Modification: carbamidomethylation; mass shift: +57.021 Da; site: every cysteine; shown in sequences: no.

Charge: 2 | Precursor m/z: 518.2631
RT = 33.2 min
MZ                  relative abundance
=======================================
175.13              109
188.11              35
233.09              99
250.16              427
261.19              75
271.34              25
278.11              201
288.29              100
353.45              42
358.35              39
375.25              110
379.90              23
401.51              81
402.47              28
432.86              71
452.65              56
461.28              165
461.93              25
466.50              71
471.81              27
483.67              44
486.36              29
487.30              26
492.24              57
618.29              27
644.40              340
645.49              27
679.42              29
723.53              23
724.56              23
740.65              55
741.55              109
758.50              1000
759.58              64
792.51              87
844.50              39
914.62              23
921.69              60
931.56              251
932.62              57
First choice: NYNENLLR
Certainty: firm
Next best: none found
Modifications: none
Molecular formula: C44H70N14O15
Monoisotopic mass: 1034.5145 Da
Mass error: -2.8 ppm
Explained intensity: 72%
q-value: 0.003
Protein match: Period circadian protein (per, P07663)
Position in protein: 618-625
Organism: Drosophila melanogaster
Measured neutral mass: 1034.512 Da
Cleavage: one end was not made by the enzyme
Residues the ladder does not order: E4-N5
Peak assignments:
- 175.13: y1
- 250.16: a2
- 261.19: b2-NH3
- 271.34: y2-NH3
- 278.11: b2
- 288.29: y2
- 375.25: b3-NH3
- 379.90: y6^2
- 401.51: y3
- 402.47: y3 iso1
- 461.28: y7^2
- 618.29: b5-NH3
- 644.40: y5
- 645.49: y5 iso1
- 741.55: y6-NH3
- 758.50: y6
- 759.58: y6 iso1
- 844.50: b7-NH3
- 921.69: y7

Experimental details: The sample was taken from Drosophila melanogaster. The sample: strain: S2; material: cells, immunoprecipitated gel band. The proteins underwent trypsin digestion. How were the spectra acquired? On LTQ Orbitrap Elite, using CID. Fragment tolerance: 0.5 m/z.